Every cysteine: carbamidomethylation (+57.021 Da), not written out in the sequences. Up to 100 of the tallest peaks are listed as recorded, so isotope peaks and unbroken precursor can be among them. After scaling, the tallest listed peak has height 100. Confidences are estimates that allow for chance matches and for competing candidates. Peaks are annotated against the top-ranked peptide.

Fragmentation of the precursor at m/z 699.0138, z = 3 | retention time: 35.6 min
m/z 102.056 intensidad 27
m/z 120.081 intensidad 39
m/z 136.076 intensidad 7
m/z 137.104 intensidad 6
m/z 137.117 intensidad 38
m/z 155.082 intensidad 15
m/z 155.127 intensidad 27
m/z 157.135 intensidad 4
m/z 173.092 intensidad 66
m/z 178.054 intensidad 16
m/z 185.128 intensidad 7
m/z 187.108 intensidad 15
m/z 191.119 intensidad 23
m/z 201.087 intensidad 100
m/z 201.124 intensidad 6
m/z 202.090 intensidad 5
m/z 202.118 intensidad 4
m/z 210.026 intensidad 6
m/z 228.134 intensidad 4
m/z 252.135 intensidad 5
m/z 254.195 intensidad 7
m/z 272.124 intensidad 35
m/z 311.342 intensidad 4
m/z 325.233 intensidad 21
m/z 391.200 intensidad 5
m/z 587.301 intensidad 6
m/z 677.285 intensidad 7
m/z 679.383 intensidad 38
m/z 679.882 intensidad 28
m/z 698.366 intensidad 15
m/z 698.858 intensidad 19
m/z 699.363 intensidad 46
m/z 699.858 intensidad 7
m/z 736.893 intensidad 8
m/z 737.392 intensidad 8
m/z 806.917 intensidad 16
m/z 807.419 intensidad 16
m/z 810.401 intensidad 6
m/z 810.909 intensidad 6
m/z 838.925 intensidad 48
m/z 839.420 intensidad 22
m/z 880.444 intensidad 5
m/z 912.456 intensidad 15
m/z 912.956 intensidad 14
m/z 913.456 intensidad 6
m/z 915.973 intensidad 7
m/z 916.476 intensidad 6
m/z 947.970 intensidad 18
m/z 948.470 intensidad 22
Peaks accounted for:
m/z 102.06: immonium E
m/z 120.08: immonium F
m/z 137.12: y1-H2O
m/z 155.13: y1
m/z 173.09: a2
m/z 201.09: b2
m/z 201.12: TV internal
m/z 202.09: b2 iso1
m/z 254.20: y2
m/z 272.12: b3
m/z 325.23: y3
m/z 679.38: y13²⁺
m/z 679.88: y13²⁺ iso1
m/z 736.89: y14²⁺
m/z 737.39: y14²⁺ iso1
m/z 838.93: y16²⁺
m/z 839.42: y16²⁺ iso1
m/z 912.46: y17²⁺
m/z 912.96: y17²⁺ iso1
m/z 913.46: y17²⁺ iso2
m/z 915.97: y18-CH4SO²⁺
m/z 916.48: y18-CH4SO²⁺ iso1
m/z 947.97: y18²⁺
m/z 948.47: y18²⁺ iso1
Proposed peptide: AEAFGM[+15.9949]DPAR[+10.0083]PDQASTVAVK[+8.0142], fairly high
Mods: oxidation on M6, a heavy SILAC label on R10 and a heavy SILAC label on K20
Chemical formula: C76[13C]12H141N19[15N]6O31S
Intensity explained: 69%
Cleavages seen: 8 of 19
Neutral mass: 2094.020 Da

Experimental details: Sample conditions: organism: Homo sapiens; hepatitis C virus; strain: Huh7.5; material: cell lysate streptavidin pull-down; extract: biotinylated proteins, streptavidin enrichment, in-gel trypsin digest. Enzyme: trypsin. The fragmentation method was HCD, and the measurements were made on Q Exactive.